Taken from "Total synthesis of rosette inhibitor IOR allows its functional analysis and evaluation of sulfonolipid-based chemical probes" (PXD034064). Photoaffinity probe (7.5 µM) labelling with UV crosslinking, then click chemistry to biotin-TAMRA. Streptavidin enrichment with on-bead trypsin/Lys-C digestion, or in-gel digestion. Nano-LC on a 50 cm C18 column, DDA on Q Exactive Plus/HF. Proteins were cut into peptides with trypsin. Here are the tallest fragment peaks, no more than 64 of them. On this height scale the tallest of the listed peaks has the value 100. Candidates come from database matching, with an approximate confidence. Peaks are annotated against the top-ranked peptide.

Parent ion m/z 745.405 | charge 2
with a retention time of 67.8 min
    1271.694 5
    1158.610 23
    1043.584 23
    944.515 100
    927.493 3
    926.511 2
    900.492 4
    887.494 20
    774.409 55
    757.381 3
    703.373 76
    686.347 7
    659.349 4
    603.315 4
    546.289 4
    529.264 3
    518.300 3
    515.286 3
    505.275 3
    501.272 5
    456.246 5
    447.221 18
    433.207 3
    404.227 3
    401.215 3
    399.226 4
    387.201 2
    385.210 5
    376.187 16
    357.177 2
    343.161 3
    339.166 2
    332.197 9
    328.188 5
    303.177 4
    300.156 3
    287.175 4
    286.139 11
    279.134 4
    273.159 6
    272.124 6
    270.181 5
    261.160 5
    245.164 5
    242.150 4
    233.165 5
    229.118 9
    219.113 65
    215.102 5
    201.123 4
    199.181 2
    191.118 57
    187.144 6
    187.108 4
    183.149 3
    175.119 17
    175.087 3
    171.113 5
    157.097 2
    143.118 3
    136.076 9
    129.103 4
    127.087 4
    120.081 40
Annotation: F immonium 120.081; internal-VG-28 129.103; internal-GL-28 143.118; internal-VG 157.097; internal-GL 171.113; y_1 175.119; internal-DV-28 187.108; a_2 191.118; internal-LD-28 201.123; internal-DV 215.102; b_2 219.113; internal-LD 229.118; internal-FL-28 233.165; internal-GLA 242.150; internal-FL 261.160; internal-VGL 270.181; internal-DVG 272.124; internal-PTT 300.156; y_3 303.177; internal-LDV 328.188; b_3 332.197; internal-FLD 376.187; internal-LDVG 385.210; y_4-17 387.201; y_4 404.227; b_4 447.221; y_5 505.275; a_5 518.300; internal-PTTTGA 529.264; b_5 546.289; b_6 603.315; y_7-17 686.347; y_7 703.373; y_8-17 757.381; y_8 774.409; y_9 887.494; y_10-18 926.511; y_10-17 927.493; y_10 944.515; y_11 1043.584; y_12 1158.610; y_13 1271.694
Suggested sequence: AFLDVGLAPTTTGAR, 99%
Backbone bonds with an ion: 11 of 14
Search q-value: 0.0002
Taxon: Salpingoeca rosetta
Observed mass: 1488.795 Da